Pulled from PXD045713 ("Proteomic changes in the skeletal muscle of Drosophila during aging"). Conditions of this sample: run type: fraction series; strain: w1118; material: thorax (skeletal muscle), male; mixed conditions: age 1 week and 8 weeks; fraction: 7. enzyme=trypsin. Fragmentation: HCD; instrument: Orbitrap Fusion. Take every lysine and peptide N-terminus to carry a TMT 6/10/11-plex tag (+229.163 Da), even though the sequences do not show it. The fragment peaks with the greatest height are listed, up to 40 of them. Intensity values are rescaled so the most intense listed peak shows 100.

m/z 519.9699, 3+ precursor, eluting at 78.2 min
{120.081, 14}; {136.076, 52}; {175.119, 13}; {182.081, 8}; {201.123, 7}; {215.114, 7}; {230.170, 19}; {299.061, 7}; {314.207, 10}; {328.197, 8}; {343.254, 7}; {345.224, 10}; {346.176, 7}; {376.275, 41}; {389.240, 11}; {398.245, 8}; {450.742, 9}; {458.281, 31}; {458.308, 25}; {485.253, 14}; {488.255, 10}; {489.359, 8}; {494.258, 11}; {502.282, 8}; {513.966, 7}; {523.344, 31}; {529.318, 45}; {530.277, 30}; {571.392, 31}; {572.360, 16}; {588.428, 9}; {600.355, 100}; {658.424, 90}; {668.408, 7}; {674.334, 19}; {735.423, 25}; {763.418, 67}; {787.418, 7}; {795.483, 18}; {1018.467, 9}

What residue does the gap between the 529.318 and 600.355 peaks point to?
That is a gap of 71.037, so it matches alanine (A) (residue mass 71.037).

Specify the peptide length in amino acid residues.
The peptide has 12 residues.

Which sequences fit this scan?
LDAAYHSILLGR
Certainty: almost certain, 99%

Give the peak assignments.
136.076 imm. Y; 175.119 y1; 201.123 internal SI; 215.114 y2-NH3; 230.170 whole tag; 314.207 internal SIL; 328.197 y3-NH3; 343.254 b1; 345.224 y3; 389.240 y7-H2O²⁺; 398.245 y7²⁺; 450.742 b6²⁺; 458.281 b2; 458.308 y4; 485.253 b7-H2O²⁺; 494.258 b7²⁺; 513.966 precursor-H2O³⁺; 529.318 b3; 571.392 y5; 572.360 a4; 600.355 b4; 658.424 y6; 735.423 a5; 763.418 b5; 795.483 y7

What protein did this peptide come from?
GH23891p (Nepl11, Q9VN01), residues 378 to 389.

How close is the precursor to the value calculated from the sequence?
theoretical_mz=519.9699; error=+0.1 ppm.